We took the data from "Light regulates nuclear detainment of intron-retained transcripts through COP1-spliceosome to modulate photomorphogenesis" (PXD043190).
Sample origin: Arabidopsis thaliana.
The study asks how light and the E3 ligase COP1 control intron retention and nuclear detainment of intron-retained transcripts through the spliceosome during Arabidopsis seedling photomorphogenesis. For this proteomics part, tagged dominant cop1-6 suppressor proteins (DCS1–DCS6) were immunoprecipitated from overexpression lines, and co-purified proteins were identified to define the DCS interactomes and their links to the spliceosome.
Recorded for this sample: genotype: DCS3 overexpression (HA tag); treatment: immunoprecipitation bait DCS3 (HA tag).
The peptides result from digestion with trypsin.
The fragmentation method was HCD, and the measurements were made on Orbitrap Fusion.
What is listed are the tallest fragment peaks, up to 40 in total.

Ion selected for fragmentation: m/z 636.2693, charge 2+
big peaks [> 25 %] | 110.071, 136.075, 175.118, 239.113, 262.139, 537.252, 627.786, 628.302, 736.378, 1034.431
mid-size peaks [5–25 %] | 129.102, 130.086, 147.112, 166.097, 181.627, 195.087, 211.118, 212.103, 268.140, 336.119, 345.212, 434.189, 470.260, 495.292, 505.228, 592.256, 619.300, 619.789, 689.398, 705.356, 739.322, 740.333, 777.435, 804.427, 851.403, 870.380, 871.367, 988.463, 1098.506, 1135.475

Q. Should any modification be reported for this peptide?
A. None to report.

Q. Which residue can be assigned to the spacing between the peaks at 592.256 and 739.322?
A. A gap of 147.066 fits phenylalanine (F), residue mass 147.068.

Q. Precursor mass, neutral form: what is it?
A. 1270.524 Da, calculated as (m/z − 1.00728) × 2.

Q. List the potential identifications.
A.
  HTYMFSAGDDK | 0.99

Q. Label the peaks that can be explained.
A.
147.112: y1
262.139: y2
434.189: y4
505.228: y5
592.256: y6
739.322: y7
870.380: y8
239.113: b2
129.102: y1-H2O
130.086: y1-NH3
211.118: a2
110.071: imm(H)
136.075: imm(Y)

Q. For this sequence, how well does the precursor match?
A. The error is -3.8 ppm relative to the theoretical m/z of 636.2717.

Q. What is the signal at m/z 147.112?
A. At m/z 147.112: y1, corresponding to the last residue (K), charge 1+.

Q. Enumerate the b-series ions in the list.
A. b2.

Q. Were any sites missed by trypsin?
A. No site was missed.